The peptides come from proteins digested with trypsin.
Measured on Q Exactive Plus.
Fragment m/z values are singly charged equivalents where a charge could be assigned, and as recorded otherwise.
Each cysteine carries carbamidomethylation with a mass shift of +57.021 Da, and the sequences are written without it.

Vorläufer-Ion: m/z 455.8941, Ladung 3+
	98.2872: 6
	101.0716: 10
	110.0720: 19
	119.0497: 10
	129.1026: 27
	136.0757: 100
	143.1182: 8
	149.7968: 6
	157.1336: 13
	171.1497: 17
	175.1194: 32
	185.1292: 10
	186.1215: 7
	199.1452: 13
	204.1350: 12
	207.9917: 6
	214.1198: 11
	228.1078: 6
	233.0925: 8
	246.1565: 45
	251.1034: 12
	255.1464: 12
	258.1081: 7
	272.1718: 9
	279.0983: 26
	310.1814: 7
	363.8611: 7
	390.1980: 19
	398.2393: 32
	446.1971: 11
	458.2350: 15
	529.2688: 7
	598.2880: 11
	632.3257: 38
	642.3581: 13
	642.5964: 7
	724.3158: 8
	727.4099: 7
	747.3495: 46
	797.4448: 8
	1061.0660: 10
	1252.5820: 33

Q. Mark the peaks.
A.
mz,ion
175.12,y1
246.16,y2
458.24,y4
529.27,y5
642.36,y6
598.29,y12++
1252.58,y13
724.32,b8
143.12,a2
110.07,Imm-H

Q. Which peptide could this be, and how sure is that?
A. {"LGGCAGAHLAPDAR": 0.99}